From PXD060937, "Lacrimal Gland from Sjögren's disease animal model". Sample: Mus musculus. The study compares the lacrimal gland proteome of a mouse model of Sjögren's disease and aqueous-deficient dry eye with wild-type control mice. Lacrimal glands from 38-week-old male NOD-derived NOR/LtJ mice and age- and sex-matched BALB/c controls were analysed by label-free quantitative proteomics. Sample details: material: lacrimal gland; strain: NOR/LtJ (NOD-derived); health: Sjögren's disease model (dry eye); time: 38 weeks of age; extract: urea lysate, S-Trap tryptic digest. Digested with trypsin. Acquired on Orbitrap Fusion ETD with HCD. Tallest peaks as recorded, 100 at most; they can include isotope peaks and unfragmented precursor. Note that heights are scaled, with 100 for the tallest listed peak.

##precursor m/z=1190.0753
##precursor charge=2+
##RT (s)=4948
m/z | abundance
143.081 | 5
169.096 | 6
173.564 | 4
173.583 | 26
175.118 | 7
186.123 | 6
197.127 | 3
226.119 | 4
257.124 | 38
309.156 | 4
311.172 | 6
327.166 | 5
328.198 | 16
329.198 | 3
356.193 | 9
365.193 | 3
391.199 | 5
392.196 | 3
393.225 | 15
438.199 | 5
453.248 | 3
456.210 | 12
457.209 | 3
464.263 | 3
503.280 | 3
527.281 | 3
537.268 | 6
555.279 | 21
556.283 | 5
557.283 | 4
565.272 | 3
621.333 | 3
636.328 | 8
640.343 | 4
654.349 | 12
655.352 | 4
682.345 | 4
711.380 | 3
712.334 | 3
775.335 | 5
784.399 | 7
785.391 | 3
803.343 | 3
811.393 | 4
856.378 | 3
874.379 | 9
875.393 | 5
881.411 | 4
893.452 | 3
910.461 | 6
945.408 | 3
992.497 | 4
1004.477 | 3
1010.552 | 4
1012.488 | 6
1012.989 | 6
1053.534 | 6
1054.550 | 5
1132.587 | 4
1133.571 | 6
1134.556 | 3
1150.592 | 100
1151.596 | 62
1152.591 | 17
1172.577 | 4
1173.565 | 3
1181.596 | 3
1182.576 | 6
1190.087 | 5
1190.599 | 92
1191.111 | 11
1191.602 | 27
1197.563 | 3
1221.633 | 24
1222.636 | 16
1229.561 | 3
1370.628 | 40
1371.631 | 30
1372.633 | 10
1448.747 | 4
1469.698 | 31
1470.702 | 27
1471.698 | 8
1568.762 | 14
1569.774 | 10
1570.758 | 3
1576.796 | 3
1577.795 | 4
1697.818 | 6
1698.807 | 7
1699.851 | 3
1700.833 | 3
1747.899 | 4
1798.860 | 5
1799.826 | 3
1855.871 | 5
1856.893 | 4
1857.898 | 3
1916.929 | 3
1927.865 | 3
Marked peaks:
m/z 143.081: b2
m/z 169.096: internal-PA
m/z 175.118: y1
m/z 197.127: internal-VP
m/z 226.119: internal-PAG
m/z 257.124: b3
m/z 311.172: internal-NVP
m/z 327.166: internal-PAGT
m/z 328.198: a4
m/z 329.198: a4 13C
m/z 356.193: b4
m/z 393.225: y3
m/z 453.248: b5
m/z 456.210: internal-PAGTE
m/z 457.209: internal-PAGTE 13C
m/z 555.279: internal-PAGTEV
m/z 556.283: internal-PAGTEV 13C
m/z 557.283: internal-PAGTEV 13C2
m/z 621.333: y5
m/z 682.345: b8
m/z 784.399: y6
m/z 811.393: b9
m/z 893.452: b10-NH3
m/z 910.461: b10
m/z 992.497: b11-NH3
m/z 1012.488: y19++
m/z 1012.989: y19++ 13C
m/z 1053.534: y9
m/z 1132.587: y10-H2O
m/z 1133.571: y10-NH3
m/z 1150.592: y10
m/z 1151.596: y10 13C
m/z 1152.591: y10 13C2
m/z 1221.633: y11
m/z 1222.636: y11 13C
m/z 1229.561: b13
m/z 1370.628: y12
m/z 1371.631: y12 13C
m/z 1372.633: y12 13C2
m/z 1469.698: y13
m/z 1470.702: y13 13C
m/z 1471.698: y13 13C2
m/z 1568.762: y14
m/z 1569.774: y14 13C
m/z 1697.818: y15
m/z 1798.860: y16
m/z 1855.871: y17
Candidate: AANVPAGTEVVC(+45.99)APPTAYIDFAR
Posterior probability: 99%
Modifications: methylthio (MMTS) blocking on C12; Precursor mass error: -1.6 ppm; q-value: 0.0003; Precursor neutral mass: 2378.136 Da